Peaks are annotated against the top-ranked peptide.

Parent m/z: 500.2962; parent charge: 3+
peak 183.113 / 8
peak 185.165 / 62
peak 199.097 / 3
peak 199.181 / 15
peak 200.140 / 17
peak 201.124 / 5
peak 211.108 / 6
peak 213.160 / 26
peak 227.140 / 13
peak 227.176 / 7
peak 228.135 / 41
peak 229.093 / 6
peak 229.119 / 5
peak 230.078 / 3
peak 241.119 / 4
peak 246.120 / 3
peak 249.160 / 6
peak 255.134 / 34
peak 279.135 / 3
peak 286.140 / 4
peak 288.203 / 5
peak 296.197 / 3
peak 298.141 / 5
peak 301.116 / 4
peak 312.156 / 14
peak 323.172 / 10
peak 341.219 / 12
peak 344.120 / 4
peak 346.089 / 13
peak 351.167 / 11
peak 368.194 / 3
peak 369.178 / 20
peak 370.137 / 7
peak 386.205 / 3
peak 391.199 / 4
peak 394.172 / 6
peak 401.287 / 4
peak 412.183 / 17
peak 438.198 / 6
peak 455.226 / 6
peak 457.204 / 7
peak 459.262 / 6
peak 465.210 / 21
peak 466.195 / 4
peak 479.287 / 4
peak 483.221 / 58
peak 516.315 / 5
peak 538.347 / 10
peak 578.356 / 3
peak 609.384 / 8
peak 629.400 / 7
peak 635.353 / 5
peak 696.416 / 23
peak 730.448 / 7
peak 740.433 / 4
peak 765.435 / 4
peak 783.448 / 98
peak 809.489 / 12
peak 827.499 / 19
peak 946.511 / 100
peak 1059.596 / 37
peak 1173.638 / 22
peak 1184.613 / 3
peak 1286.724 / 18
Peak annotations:
288.203,y2 +IR
401.287,y3 +L
538.347,y4 +H
609.384,y5 +A
696.416,y6 +S
783.448,y7 +S
946.511,y8 +Y
1059.596,y9 +L
1173.638,y10 +N
1286.724,y11 +L
213.160,b2 +VI
765.435,y7-H2O
635.353,y11-NH3^2
185.165,a2
199.181,int IL-CO
200.140,int LN-CO
227.176,int IL
228.135,int LN
341.219,int ILN
391.199,int NLY
Suggested sequence: VILNLYSSAHLIR (secure, 99%)
PTMs: none; Elemental formula: C69H115N19O18; Monoisotopic mass: 1497.8667 Da; Mass error: +0.0 ppm; Intensity explained: 57%; Taxon: Saccharomyces cerevisiae; Measured neutral mass: 1497.867 Da; Order taken from the database: V1-I2, I12-R13

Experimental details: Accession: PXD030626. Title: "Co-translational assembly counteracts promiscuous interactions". Origin (species): Saccharomyces cerevisiae. Conditions of this sample: material: affinity pull-down eluate. The digesting enzyme was trypsin. MS used: Orbitrap Fusion Lumos. Note that fragments of known charge are reported as if singly charged.